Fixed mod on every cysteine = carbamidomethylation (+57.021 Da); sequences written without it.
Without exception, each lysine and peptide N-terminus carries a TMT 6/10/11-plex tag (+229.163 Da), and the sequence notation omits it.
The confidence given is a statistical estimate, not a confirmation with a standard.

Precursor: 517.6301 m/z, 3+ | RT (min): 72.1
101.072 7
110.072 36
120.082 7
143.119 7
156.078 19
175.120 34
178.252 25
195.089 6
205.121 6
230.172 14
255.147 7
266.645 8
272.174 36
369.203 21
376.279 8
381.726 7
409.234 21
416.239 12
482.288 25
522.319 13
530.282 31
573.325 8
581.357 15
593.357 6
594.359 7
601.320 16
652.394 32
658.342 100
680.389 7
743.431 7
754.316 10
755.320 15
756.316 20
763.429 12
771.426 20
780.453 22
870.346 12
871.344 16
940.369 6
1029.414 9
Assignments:
- imm. Q, 101.072
- imm. H, 110.072
- y1, 175.120
- int. GH, 195.089
- whole tag, 230.172
- y3, 369.203
- b2, 416.239
- y4, 482.288
- b3, 530.282
- a4, 573.325
- y5, 581.357
- b4, 601.320
- y6, 652.394
- b5, 658.342
- a6, 743.431
- y7-NH3, 763.429
- b6, 771.426
- y7, 780.453
Match: ADNAGIQAVIGHR (99%)
PTMs: only the fixed ones; Bonds covered: 10 of 12; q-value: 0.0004; Taxon: Desulfitobacterium hafniense; Specificity: one end was not made by the enzyme; Order not fixed by the main ion series: A1-D2, G11-H12

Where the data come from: The sample was prepared from Desulfitobacterium hafniense DCB-2. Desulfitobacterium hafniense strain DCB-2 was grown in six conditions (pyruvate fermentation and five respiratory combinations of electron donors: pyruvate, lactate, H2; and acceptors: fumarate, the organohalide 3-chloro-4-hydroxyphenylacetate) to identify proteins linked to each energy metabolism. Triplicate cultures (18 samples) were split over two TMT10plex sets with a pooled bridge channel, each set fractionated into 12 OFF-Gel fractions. Sample details: strain: DCB-2; material: cells; extract: OFF-Gel peptide fraction; fraction: 10. Proteolysis: trypsin. The fragmentation method was HCD, and the measurements were made on Orbitrap Fusion Lumos.